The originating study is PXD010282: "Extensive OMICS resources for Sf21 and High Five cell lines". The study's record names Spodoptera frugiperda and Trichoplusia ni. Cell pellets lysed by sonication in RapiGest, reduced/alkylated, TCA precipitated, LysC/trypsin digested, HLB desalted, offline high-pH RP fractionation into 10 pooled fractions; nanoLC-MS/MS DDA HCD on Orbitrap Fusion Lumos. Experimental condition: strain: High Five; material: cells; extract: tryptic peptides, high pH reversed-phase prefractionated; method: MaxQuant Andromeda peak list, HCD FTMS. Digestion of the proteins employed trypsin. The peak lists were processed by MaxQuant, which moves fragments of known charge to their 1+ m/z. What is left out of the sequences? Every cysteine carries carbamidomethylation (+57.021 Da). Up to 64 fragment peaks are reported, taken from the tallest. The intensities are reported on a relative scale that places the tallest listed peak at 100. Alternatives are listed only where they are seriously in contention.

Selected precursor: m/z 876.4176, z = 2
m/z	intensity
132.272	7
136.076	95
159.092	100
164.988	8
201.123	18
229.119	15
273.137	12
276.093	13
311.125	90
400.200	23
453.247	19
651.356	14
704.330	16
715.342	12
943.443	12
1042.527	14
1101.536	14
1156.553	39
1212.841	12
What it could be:
1. EVVGW[Dioxidation]TPAAVNWVYE - 35%
2. another sequence or form - 65%
Neutral mass: 1750.821 Da
Identified fragments: 136.076: immonium Y | 159.092: immonium W | 201.123: a2 | 229.119: b2 | 311.125: y2 | 400.200: int(VNW) | 453.247: int(PAAVN) | 704.330: b6 | 943.443: b9 | 1042.527: b10 | 1156.553: b11